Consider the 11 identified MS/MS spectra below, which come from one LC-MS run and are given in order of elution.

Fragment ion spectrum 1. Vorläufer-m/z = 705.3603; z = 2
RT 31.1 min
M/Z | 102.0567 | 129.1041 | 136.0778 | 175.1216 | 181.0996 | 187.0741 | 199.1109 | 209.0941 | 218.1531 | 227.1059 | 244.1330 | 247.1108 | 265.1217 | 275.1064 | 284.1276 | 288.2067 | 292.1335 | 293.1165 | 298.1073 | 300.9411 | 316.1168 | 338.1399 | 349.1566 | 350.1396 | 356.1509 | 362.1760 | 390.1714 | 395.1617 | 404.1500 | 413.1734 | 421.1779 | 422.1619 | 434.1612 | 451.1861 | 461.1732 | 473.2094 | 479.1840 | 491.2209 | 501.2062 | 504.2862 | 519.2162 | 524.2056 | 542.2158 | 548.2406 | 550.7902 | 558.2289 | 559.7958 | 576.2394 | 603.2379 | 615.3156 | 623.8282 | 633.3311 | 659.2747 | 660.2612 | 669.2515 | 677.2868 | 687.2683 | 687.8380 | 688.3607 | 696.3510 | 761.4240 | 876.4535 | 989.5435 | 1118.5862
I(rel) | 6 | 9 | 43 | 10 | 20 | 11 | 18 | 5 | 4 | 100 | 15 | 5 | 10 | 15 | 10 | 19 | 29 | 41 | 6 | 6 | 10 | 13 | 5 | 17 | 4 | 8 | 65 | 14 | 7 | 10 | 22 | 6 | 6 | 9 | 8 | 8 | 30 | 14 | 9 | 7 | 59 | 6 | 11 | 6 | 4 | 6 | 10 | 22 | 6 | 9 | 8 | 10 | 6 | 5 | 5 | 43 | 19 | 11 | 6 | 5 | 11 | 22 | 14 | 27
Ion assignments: 175.1216 y1 +R, 288.2067 y2 +I, 504.2862 y4 +SE, 633.3311 y5 +E, 761.4240 y6 +K, 876.4535 y7 +D, 989.5435 y8 +I, 1118.5862 y9 +E, 559.7958 y9++, 623.8282 y10++ +Q, 292.1335 b2 +YQ, 421.1779 b3 +E, 615.3156 y5-H2O, 550.7902 y9-H2O++, 275.1064 b2-NH3, 404.1500 b3-NH3, 696.3510 prec-H2O++, 102.0567 E immonium, 136.0778 Y immonium
Matches: {"YQEIDKESEIR": 0.99}
Bond coverage: 9 of 10
Organism: Brochothrix thermosphacta
Measured neutral mass: 1408.706 Da

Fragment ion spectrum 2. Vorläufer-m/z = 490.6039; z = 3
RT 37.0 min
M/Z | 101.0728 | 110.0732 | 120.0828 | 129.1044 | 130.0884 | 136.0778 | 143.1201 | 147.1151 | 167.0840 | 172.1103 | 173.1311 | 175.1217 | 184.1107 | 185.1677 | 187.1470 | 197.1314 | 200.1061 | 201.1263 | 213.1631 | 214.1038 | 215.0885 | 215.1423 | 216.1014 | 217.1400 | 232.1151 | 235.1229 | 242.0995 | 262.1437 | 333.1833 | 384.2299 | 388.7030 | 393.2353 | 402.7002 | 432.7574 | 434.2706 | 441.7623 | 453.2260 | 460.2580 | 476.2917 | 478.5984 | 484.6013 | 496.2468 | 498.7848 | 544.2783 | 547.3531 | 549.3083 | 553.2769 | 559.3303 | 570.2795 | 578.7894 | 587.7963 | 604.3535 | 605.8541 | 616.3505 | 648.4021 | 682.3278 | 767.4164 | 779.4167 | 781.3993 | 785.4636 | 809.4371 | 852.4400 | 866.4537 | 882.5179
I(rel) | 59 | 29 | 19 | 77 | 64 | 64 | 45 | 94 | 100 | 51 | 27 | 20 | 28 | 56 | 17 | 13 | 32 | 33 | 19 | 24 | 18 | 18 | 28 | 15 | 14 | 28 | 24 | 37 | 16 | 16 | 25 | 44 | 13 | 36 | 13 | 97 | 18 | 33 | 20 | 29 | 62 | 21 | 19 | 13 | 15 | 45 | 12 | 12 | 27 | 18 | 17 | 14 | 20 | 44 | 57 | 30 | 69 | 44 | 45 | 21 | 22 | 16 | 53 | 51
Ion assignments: 147.1151 y1 +K, 434.2706 y4 +SSI, 547.3531 y5 +I, 648.4021 y6 +T, 785.4636 y7 +H, 393.2353 y7++, 882.5179 y8 +P, 441.7623 y8++, 498.7848 y9++ +N, 549.3083 y10++ +T, 605.8541 y11++ +I, 129.1044 y1-H2O, 130.0884 y1-NH3, 384.2299 y7-H2O++, 432.7574 y8-H2O++, 242.0995 b2-H2O, 570.2795 b5-H2O, 402.7002 b7-H2O++, 453.2260 b8-H2O++, 101.0728 a1, 232.1151 a2, 484.6013 prec-H2O+++, 110.0732 H immonium
Matches: {"QMITNPHTISSIK": 0.99}
Bond coverage: 9 of 12
Organism: Brochothrix thermosphacta
Measured neutral mass: 1468.790 Da

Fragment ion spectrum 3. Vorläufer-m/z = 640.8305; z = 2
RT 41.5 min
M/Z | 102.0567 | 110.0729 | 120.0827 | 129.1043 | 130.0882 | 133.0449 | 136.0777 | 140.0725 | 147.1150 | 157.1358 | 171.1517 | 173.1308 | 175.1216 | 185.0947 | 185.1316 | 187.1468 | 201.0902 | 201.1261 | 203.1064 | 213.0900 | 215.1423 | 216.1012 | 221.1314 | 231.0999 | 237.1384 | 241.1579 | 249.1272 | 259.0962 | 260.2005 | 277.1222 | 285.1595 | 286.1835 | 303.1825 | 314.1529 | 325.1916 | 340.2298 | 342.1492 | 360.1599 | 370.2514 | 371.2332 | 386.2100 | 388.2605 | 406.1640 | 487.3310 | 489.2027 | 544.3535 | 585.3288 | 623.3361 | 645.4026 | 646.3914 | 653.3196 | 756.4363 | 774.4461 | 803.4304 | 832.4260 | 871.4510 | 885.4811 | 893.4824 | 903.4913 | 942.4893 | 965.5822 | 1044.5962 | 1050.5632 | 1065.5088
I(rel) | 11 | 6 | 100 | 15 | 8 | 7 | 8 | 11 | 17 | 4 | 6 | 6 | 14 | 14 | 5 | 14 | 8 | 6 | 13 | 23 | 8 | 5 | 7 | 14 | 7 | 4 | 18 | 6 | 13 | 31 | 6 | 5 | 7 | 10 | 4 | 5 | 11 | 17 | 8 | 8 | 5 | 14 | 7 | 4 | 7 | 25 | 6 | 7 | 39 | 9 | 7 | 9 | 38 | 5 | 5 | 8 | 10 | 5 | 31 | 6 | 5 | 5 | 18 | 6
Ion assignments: 147.1150 y1 +K, 260.2005 y2 +L, 388.2605 y3 +Q, 487.3310 y4 +V, 544.3535 y5 +G, 645.4026 y6 +T, 774.4461 y7 +E, 903.4913 y8 +E, 1050.5632 y9 +F, 231.0999 b2 +ET, 129.1043 y1-H2O, 130.0882 y1-NH3, 370.2514 y3-H2O, 371.2332 y3-NH3, 756.4363 y7-H2O, 885.4811 y8-H2O, 213.0900 b2-H2O, 360.1599 b3-H2O, 489.2027 b4-H2O, 102.0567 a1, 203.1064 a2, 221.1314 internal TF-CO, 249.1272 internal TF, 259.0962 internal EE, 277.1222 internal FE, 285.1595 internal GVQ, 386.2100 internal TGVQ, 406.1640 internal FEE, 120.0827 F immonium
Matches: {"ETFEETGVQLK": 0.99}
Bond coverage: 9 of 10
Measured neutral mass: 1279.646 Da

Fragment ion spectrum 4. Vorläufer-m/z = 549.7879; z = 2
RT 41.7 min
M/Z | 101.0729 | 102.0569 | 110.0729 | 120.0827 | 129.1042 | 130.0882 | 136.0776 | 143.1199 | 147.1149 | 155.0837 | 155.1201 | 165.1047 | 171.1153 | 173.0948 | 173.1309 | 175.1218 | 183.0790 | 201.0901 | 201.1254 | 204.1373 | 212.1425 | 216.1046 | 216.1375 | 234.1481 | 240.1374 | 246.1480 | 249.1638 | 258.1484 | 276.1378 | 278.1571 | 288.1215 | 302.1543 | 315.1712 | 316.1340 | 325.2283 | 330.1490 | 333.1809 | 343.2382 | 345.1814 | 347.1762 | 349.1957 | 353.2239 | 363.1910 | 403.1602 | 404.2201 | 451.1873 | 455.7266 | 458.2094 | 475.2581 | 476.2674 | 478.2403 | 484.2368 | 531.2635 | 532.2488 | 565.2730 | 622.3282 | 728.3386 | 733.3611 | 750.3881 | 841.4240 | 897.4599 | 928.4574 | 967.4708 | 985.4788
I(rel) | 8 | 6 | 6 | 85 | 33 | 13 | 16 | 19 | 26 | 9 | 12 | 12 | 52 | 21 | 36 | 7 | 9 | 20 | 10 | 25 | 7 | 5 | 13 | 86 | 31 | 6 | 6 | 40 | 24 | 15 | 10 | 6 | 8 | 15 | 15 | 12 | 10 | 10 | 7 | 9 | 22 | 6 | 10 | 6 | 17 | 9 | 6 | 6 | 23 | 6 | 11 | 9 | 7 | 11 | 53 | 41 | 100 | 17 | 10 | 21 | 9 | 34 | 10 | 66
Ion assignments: 147.1149 y1 +K, 278.1571 y2 +M, 349.1957 y3 +A, 478.2403 y4 +E, 565.2730 y5 +S, 728.3386 y6 +Y, 841.4240 y7 +L, 928.4574 y8 +S, 985.4788 y9 +G, 171.1153 b2 +LG, 258.1484 b3 +S, 129.1042 y1-H2O, 130.0882 y1-NH3, 455.7266 y8-H2O++, 967.4708 y9-H2O, 484.2368 y9-H2O++, 240.1374 b3-H2O, 353.2239 b4-H2O, 143.1199 a2, 173.1309 internal SL-CO, 201.1254 internal SL, 288.1215 internal SEA, 451.1873 internal YSEA, 102.0569 E immonium, 136.0776 Y immonium
Matches: {"LGSLYSEAMK": 0.99}
Bond coverage: 9 of 9
Organism: Brochothrix thermosphacta
Measured neutral mass: 1097.561 Da
Probable co-eluting peptide: EAFQFAAEGK [z=2] - 201.0901 b2, 204.1373 y2, 333.1809 y3, 404.2201 y4, 475.2581 y5, 622.3282 y6, 750.3881 y7, 897.4599 y8

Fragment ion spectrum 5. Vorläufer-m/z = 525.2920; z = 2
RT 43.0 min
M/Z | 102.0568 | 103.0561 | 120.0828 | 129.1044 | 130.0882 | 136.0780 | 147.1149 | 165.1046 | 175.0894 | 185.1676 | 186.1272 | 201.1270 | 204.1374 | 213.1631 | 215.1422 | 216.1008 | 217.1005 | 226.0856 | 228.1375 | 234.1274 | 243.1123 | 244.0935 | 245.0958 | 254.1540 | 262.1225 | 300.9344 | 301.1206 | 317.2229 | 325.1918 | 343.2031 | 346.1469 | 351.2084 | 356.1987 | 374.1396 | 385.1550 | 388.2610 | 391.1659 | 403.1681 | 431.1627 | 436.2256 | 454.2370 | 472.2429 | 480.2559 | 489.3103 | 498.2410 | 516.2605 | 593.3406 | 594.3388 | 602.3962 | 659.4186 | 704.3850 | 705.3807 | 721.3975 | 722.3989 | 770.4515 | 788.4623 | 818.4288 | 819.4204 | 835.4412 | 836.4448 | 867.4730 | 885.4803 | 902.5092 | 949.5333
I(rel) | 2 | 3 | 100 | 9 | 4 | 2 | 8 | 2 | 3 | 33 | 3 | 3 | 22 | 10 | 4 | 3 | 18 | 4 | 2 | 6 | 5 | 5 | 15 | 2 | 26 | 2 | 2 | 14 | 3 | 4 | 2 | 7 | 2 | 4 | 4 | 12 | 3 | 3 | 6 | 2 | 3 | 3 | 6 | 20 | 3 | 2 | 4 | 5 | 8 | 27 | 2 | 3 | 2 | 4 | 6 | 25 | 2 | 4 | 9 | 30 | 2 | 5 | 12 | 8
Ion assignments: 147.1149 y1 +K, 204.1374 y2 +G, 317.2229 y3 +L, 388.2610 y4 +A, 489.3103 y5 +T, 602.3962 y6 +L, 659.4186 y7 +G, 788.4623 y8 +E, 902.5092 y9 +N, 262.1225 b2 +FN, 391.1659 b3 +E, 129.1044 y1-H2O, 130.0882 y1-NH3, 186.1272 y2-H2O, 770.4515 y8-H2O, 885.4803 y9-NH3, 245.0958 b2-NH3, 374.1396 b3-NH3, 431.1627 b4-NH3, 234.1274 a2, 215.1422 internal LT, 301.1206 internal NEG, 343.2031 internal GLTA, 102.0568 E immonium, 120.0828 F immonium
Matches: {"FNEGLTALGK": 0.99}
Bond coverage: 9 of 9
Measured neutral mass: 1048.569 Da

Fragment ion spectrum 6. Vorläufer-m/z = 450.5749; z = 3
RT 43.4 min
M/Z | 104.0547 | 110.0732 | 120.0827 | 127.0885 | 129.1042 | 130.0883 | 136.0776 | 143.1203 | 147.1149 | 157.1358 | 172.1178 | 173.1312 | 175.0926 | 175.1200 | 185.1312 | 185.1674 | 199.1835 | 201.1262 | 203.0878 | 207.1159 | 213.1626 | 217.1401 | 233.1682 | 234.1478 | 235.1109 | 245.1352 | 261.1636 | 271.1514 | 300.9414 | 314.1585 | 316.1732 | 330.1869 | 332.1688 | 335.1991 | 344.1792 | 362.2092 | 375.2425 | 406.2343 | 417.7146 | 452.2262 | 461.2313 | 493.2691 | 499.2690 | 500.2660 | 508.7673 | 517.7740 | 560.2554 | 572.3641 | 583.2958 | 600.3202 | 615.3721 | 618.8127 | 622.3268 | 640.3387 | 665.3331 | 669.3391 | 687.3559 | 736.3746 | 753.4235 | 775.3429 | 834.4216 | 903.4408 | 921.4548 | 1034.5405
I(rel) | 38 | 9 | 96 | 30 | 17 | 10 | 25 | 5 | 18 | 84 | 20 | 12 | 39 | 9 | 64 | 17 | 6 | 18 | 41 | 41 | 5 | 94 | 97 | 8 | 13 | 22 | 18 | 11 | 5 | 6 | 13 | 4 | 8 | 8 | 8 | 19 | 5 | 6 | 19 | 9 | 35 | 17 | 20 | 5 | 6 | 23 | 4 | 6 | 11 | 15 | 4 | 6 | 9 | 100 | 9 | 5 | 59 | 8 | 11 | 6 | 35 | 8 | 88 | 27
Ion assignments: 147.1149 y1 +K, 362.2092 y4 +GSA, 499.2690 y5 +H, 600.3202 y6 +T, 687.3559 y7 +S, 344.1792 y7++, 834.4216 y8 +F, 417.7146 y8++, 921.4548 y9 +S, 461.2313 y9++, 1034.5405 y10 +L, 517.7740 y10++, 583.2958 y11++ +M, 618.8127 y12++ +A, 185.1312 b2 +IA, 316.1732 b3 +M, 129.1042 y1-H2O, 130.0883 y1-NH3, 201.1262 y2-NH3, 669.3391 y7-H2O, 903.4408 y9-H2O, 452.2262 y9-H2O++, 508.7673 y10-H2O++, 157.1358 a2, 175.0926 internal AM-CO, 203.0878 internal AM, 207.1159 internal SF-CO, 217.1401 internal ML-CO, 235.1109 internal SF, 245.1352 internal ML, 314.1585 internal MLS-H2O, 332.1688 internal MLS, 104.0547 M immonium, 110.0732 H immonium, 120.0827 F immonium
Matches: {"IAMLSFSTHGSAK": 0.99}
Bond coverage: 10 of 12
Organism: Brochothrix thermosphacta
Measured neutral mass: 1348.703 Da
Probable co-eluting peptide: FIFSATSK [z=2] - 234.1478 y2, 261.1636 b2, 335.1991 y3, 406.2343 y4, 493.2691 y5, 640.3387 y6, 753.4235 y7

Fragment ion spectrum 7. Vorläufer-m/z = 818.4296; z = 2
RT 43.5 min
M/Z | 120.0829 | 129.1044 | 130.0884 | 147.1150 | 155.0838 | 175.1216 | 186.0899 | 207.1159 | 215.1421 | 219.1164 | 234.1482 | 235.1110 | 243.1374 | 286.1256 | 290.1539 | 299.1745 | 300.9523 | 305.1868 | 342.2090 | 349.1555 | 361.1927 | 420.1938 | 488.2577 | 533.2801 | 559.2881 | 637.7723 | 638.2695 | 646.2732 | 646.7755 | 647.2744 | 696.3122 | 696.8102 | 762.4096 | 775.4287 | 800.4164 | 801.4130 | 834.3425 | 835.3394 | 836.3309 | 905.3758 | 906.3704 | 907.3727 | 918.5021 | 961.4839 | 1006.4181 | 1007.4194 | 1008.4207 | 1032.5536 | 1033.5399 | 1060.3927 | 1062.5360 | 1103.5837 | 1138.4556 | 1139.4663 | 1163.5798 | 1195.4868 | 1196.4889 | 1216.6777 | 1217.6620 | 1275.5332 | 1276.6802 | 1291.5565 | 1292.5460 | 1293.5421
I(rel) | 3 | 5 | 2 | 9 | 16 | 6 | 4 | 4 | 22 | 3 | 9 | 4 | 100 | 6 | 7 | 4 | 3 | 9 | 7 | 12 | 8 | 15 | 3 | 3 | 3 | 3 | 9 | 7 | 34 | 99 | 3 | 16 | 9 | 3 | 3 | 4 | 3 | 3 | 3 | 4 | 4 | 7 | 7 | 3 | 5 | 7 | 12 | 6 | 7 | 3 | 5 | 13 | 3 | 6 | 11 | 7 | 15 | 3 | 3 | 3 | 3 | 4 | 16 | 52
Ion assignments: 147.1150 y1 +K, 305.1868 y3 +SA, 762.4096 y8, 918.5021 y10 +GV, 1032.5536 y11 +N, 1103.5837 y12 +A, 1216.6777 y13 +I, 235.1110 b2 +AY, 349.1555 b3 +N, 420.1938 b4 +A, 533.2801 b5 +I, 129.1044 y1-H2O, 130.0884 y1-NH3, 207.1159 a2
Matches: {"AYNAIANGVGETAVSAK": 0.90}
Bond coverage: 9 of 16
Organism: Brochothrix thermosphacta
Measured neutral mass: 1634.845 Da
Probable co-eluting peptide: AFAAITTNTVGEAQSR [z=2] - 175.1216 y1, 219.1164 b2, 290.1539 b3, 361.1927 b4, 961.4839 y9, 1062.5360 y10, 1163.5798 y11

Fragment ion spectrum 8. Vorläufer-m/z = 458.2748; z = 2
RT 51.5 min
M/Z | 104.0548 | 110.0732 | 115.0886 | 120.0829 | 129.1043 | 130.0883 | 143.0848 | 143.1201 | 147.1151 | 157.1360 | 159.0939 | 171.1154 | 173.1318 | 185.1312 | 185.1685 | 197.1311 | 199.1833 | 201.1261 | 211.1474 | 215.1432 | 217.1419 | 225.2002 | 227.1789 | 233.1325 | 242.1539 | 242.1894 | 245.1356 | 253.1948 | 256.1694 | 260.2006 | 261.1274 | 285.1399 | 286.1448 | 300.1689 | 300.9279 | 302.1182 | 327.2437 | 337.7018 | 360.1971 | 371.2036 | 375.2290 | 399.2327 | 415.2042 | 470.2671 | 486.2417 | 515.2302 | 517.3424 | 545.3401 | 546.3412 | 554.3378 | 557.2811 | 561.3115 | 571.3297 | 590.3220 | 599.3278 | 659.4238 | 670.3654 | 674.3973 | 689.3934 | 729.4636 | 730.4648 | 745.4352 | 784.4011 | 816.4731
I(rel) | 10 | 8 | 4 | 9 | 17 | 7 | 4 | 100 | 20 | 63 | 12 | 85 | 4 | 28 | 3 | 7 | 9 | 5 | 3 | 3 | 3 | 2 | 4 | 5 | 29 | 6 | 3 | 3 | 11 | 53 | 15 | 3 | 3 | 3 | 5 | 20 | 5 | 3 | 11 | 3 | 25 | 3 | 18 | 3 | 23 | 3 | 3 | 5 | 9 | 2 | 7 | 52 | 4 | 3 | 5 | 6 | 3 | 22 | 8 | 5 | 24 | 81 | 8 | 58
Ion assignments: 147.1151 y1 +K, 260.2006 y2 +L, 375.2290 y3 +D, 561.3115 y4 +W, 674.3973 y5 +I, 337.7018 y5++, 745.4352 y6 +A, 816.4731 y7 +A, 171.1154 b2 +VA, 242.1539 b3 +A, 129.1043 y1-H2O, 130.0883 y1-NH3, 242.1894 y2-H2O, 143.1201 a2, 115.0886 internal AA-CO, 143.0848 internal AA, 157.1360 internal AI-CO, 185.1312 internal AI, 256.1694 internal AAI, 302.1182 internal WD, 415.2042 internal IWD, 486.2417 internal AIWD, 159.0939 W immonium
Matches: {"VAAIWDLK": 0.99}
Bond coverage: 7 of 7
Organism: Brochothrix thermosphacta
Measured neutral mass: 914.535 Da

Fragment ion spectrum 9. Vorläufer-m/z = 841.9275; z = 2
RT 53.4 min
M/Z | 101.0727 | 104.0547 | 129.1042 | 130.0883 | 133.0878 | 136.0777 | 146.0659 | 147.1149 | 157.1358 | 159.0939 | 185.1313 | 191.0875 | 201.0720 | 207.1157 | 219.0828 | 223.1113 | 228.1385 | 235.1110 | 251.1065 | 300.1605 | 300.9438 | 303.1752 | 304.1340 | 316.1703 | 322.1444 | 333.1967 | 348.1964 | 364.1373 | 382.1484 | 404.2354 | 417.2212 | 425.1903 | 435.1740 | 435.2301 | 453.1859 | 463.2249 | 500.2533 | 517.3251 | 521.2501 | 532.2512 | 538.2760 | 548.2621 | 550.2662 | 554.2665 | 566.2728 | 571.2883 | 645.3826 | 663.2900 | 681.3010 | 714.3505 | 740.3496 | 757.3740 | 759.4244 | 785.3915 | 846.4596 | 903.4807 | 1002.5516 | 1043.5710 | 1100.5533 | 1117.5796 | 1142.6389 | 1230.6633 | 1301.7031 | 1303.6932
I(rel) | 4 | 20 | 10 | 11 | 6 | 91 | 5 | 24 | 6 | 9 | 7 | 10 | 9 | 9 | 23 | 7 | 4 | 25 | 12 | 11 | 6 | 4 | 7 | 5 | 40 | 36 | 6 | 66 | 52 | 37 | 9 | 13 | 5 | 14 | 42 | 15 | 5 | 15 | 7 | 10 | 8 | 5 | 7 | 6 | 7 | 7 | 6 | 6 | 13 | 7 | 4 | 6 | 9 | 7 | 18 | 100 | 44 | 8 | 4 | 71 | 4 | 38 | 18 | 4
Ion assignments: 147.1149 y1 +K, 333.1967 y2 +W, 404.2354 y3 +A, 517.3251 y4 +L, 645.3826 y5 +Q, 759.4244 y6 +N, 846.4596 y7 +S, 903.4807 y8 +G, 1002.5516 y9 +V, 1117.5796 y10 +D, 1230.6633 y11 +L, 1301.7031 y12 +A, 219.0828 b2 +MS, 382.1484 b3 +Y, 453.1859 b4 +A, 566.2728 b5 +L, 681.3010 b6 +D, 129.1042 y1-H2O, 130.0883 y1-NH3, 316.1703 y2-NH3, 1100.5533 y10-NH3, 201.0720 b2-H2O, 364.1373 b3-H2O, 435.1740 b4-H2O, 548.2621 b5-H2O, 663.2900 b6-H2O, 191.0875 a2, 425.1903 a4, 538.2760 a5, 157.1358 internal AL-CO, 185.1313 internal AL, 207.1157 internal YA-CO, 223.1113 internal SY-CO, 235.1110 internal YA, 251.1065 internal SY, 300.1605 internal ALD, 304.1340 internal SYA-H2O, 322.1444 internal SYA, 348.1964 internal YAL, 435.2301 internal SYAL, 463.2249 internal YALD, 101.0727 Q immonium, 104.0547 M immonium, 136.0777 Y immonium, 159.0939 W immonium
Matches: {"MSYALDVGSNQLAWK": 0.99}
Bond coverage: 13 of 14
Organism: Brochothrix thermosphacta
Measured neutral mass: 1681.840 Da

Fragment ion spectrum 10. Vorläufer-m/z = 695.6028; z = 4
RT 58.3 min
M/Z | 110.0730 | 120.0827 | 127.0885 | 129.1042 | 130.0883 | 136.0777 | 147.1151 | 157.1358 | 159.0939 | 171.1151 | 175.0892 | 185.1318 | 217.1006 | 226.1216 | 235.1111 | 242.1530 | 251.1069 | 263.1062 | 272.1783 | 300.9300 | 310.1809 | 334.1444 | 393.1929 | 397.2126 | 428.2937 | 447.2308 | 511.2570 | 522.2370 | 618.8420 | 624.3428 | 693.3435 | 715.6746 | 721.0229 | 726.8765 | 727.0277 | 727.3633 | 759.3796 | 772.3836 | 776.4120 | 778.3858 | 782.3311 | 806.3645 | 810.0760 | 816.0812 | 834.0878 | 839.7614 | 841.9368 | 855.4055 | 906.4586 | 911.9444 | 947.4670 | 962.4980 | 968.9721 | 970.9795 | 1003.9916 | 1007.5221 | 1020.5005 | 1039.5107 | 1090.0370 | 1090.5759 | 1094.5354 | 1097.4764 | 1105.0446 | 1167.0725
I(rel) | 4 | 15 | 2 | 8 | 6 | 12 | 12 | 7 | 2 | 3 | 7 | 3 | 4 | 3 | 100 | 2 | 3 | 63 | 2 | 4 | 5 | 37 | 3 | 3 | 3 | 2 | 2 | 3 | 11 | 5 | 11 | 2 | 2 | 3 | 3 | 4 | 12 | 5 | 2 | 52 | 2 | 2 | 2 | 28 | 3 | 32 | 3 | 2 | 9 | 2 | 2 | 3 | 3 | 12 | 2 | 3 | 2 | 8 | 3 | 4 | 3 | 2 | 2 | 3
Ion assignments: 147.1151 y1 +K, 310.1809 y2 +Y, 397.2126 y3 +S, 511.2570 y4 +N, 624.3428 y5 +I, 618.8420 y10++, 726.8765 y12++ +TD, 776.4120 y13++ +V, 841.9368 y14++ +M, 906.4586 y15++ +E, 970.9795 y16++ +E, 1039.5107 y17++ +H, 693.3435 y17+++, 1090.0370 y18++ +T, 727.0277 y18+++, 759.3796 y19+++ +P, 1167.0725 y20++ +G, 778.3858 y20+++, 816.0812 y21+++ +L, 839.7614 y22+++ +A, 263.1062 b2 +DF, 334.1444 b3 +A, 447.2308 b4 +L, 129.1042 y1-H2O, 130.0883 y1-NH3, 235.1111 a2, 157.1358 internal AL-CO, 171.1151 internal LG, 185.1318 internal AL, 242.1530 internal ALG, 251.1069 internal SY, 393.1929 internal GPTH, 110.0730 H immonium, 120.0827 F immonium, 136.0777 Y immonium, 727.3633 y18+++ isotope
Matches: {"DFALGPTHEEMVTDLLRDDINSYK": 0.90}
Bond coverage: 17 of 23
Organism: Brochothrix thermosphacta
Measured neutral mass: 2778.382 Da

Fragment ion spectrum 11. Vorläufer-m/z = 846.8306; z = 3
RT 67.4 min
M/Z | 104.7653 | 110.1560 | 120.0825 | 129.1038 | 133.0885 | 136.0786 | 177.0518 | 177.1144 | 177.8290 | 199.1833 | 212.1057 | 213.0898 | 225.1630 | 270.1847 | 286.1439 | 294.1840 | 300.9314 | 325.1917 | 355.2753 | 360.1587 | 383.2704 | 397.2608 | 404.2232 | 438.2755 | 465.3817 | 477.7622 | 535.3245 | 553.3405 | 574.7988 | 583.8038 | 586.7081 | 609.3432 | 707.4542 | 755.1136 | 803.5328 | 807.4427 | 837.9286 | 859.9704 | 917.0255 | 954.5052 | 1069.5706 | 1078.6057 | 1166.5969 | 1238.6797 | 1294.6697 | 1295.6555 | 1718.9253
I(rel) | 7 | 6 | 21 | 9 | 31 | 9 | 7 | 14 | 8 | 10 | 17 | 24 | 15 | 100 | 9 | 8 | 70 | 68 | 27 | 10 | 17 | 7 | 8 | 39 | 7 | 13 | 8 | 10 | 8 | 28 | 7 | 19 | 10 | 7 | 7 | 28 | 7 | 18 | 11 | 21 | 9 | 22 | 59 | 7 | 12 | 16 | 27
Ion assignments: 397.2608 y3 +HIK, 609.3432 y5 +PD, 807.4427 y7 +PT, 404.2232 y7++, 477.7622 y8++ +F, 1166.5969 y10 +PD, 583.8038 y10++, 1294.6697 y12 +GA, 1718.9253 y16, 859.9704 y16++, 1078.6057 y20++, 270.1847 b3 +VGI, 383.2704 b4 +I, 707.4542 b7 +PNI, 574.7988 y10-H2O++, 129.1038 a2, 355.2753 a4, 212.1057 internal PN, 213.0898 internal PD, 325.1917 internal IPN, 360.1587 internal PDF, 438.2755 internal IIPN, 553.3405 internal PLTLGA, 120.0825 F immonium
Matches: {"VGIIPNIIPLTLGAPDFPTPDHIK": 0.90}
Bond coverage: 10 of 23
Measured neutral mass: 2537.470 Da

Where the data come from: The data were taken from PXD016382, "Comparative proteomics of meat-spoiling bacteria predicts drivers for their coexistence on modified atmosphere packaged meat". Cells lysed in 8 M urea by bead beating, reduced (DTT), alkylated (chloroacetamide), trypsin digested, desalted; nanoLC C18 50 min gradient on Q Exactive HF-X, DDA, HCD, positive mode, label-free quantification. Recorded for this sample: material: bacterial cells; medium: meat simulation medium; time: exponential growth phase. The peptides result from digestion with trypsin. Instrument: Q Exactive HF-X (fragmentation by HCD).